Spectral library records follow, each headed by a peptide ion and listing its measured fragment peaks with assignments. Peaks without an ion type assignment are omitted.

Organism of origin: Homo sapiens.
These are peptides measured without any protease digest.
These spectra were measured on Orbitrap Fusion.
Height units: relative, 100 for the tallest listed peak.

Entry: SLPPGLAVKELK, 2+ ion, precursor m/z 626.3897
> 526.330 100 <y10++>
> 954.600 49 <y9>
> 477.805 33 <y9++>
> 129.103 28 <y1-H2O>
> 173.129 20 <a2>
> 1051.658 18 <y10>
> 517.331 9 <y4>
> 857.547 6 <y8>
> 339.205 4 <internal PGLA>
> 130.087 4 <y1-NH3>
> 260.198 4 <y2>
> 147.114 3 <y1>
> 201.124 3 <b2>
> 155.082 3 <internal PG>
Certainty: 99%

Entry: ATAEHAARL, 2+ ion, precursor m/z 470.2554
> 567.338 100 <y5>
> 767.418 72 <y7>
> 430.279 46 <y4>
> 696.379 44 <y6>
> 868.465 21 <y8>
> 145.098 18 <a2>
> 678.370 18 <y6-H2O>
> 155.082 17 <b2-H2O>
> 173.092 15 <b2>
> 226.119 15 <b3-H2O>
> 110.072 13 <Imm-H>
> 359.241 12 <y3>
> 939.503 10 <precursor>
> 338.147 8 <internal AEH>
> 550.311 7 <y5-NH3>
> 267.109 5 <internal EH>
> 808.409 5 <b8>
> 209.104 5 <internal HA>
> 249.099 5 <internal EH-H2O>
> 850.457 5 <y8-H2O>
> 409.184 4 <internal AEHA>
> 320.136 4 <internal AEH-H2O>
> 201.088 4 <internal AE>
> 750.389 3 <y7-NH3>
> 510.232 3 <b5>
Certainty: 99%

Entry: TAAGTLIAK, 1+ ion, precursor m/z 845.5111
> 497.272 100 <b6-H2O>
> 384.188 47 <b5-H2O>
> 515.282 35 <b6>
> 610.356 28 <b7-H2O>
> 331.234 25 <y3>
> 218.150 23 <y2>
> 444.319 21 <y4>
> 402.199 20 <b5>
> 673.425 16 <y7>
> 487.290 14 <a6>
> 628.368 12 <b7>
> 283.140 11 <b4-H2O>
> 602.387 11 <y6>
> 827.496 10 <precursor-H2O>
> 301.151 9 <b4>
> 343.197 9 <internal AGTL>
> 212.103 8 <internal AGT-H2O>
> 230.113 8 <internal AGT>
> 173.092 8 <b2>
> 545.367 7 <y5>
Certainty: 99%

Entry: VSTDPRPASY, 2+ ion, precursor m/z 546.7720
> 690.359 100 <y6>
> 136.076 14 <Imm-Y>
> 993.464 7 <y9>
> 159.113 5 <a2>
> 254.162 5 <internal PR>
> 509.284 4 <internal PRPAS>
> 187.108 4 <b2>
> 182.082 3 <y1>
> 217.082 2 <internal TD>
> 437.205 2 <y4>
> 906.434 2 <y8>
> 169.098 2 <b2-H2O>
> 422.251 2 <internal PRPA>
> 189.087 1 <internal ST>
> 345.683 1 <y6++>
> 171.077 1 <internal ST-H2O>
> 672.348 1 <y6-H2O>
Certainty: 99%

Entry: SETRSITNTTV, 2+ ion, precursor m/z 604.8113
> 889.438 100 <b8>
> 962.491 61 <a9>
> 775.393 56 <b7>
> 972.475 52 <b9-H2O>
> 674.347 47 <b6>
> 990.486 35 <b9>
> 219.134 30 <y2>
> 646.354 24 <a6>
> 757.385 23 <b7-H2O>
> 486.742 16 <b9-H2O++>
> 189.087 14 <a2>
> 861.444 14 <a8>
> 537.265 14 <b10-H2O++>
> 561.264 13 <b5>
> 747.401 13 <a7>
> 1073.524 12 <b10-H2O>
> 217.082 12 <b2>
> 474.231 11 <b4>
> 216.098 10 <internal TN>
> 198.088 9 <internal TN-H2O>
Certainty: 99%